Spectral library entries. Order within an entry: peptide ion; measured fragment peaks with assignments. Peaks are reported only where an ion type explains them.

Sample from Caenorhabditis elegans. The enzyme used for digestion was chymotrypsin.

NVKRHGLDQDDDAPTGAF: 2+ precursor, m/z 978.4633
  166.086|13 [y1+]
  169.097|6 [AP internal]
  171.113|15 [GL internal]
  181.097|5 [PT-H2O internal]
  186.124|18 [a2+]
  199.108|19 [PT internal]
  230.114|9 [TGA internal]
  238.119|18 [PTG-H2O internal]
  256.130|22 [PTG internal]
  327.167|34 [APTG internal]
  395.193|5 [y4+]
  474.236|7 [y5-H2O+]
  492.246|51 [y5+]
  498.315|15 [b4+]
  563.283|9 [y6+]
  607.380|6 [a5+]
  635.375|8 [b5+]
  692.398|5 [b6+]
  723.842|6 [b13-H2O++]
  777.485|8 [a7+]
  805.483|9 [b7+]
  903.483|9 [b8-NH3+]
  920.508|55 [b8+]
  969.956|6 [precursor-NH3++]
  1048.566|8 [b9+]
  1146.569|5 [b10-NH3+]
  1163.594|25 [b10+]
  1278.621|32 [b11+]
  1375.645|16 [b12-H2O+]
  1376.631|20 [b12-NH3+]
  1393.649|100 [b12+]
  1436.690|33 [a13+]
  1446.671|6 [b13-H2O+]
  1447.668|13 [b13-NH3+]
  1464.686|57 [b13+]
  1561.739|6 [b14+]
  1701.796|5 [b16-H2O+]
  1719.805|8 [b16+]
  1790.848|10 [b17+]
Chance of being right: 99%

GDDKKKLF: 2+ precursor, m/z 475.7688
  120.081|79 [imm(F)]
  145.061|15 [a2+]
  166.087|100 [y1+]
  173.056|26 [b2+]
  279.171|16 [y2+]
  370.282|13 [KKL internal]
  372.227|7 [DKK internal]
  407.267|16 [y3+]
  498.378|11 [KKKL internal]
  526.265|13 [b5-H2O+]
  535.363|22 [y4+]
  544.275|17 [b5+]
  646.430|10 [y5-NH3+]
  663.458|29 [y5+]
  672.369|20 [b6+]
  757.459|34 [a7+]
  767.444|29 [b7-H2O+]
  778.485|53 [y6+]
  785.455|49 [b7+]
  893.513|12 [y7+]
Chance of being right: 99%

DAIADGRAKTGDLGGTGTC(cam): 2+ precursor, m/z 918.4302
  159.077|32 [a2+]
  169.061|47 [b2-H2O+]
  179.049|94 [y1+]
  187.071|52 [b2+]
  280.096|53 [y2+]
  300.156|26 [b3+]
  319.107|28 [y3-H2O+]
  337.118|29 [y3+]
  420.156|28 [y4-H2O+]
  699.344|24 [b7+]
  898.474|24 [b9+]
  1056.545|27 [b11+]
  1171.569|100 [b12+]
  1341.679|29 [b14+]
Chance of being right: 99%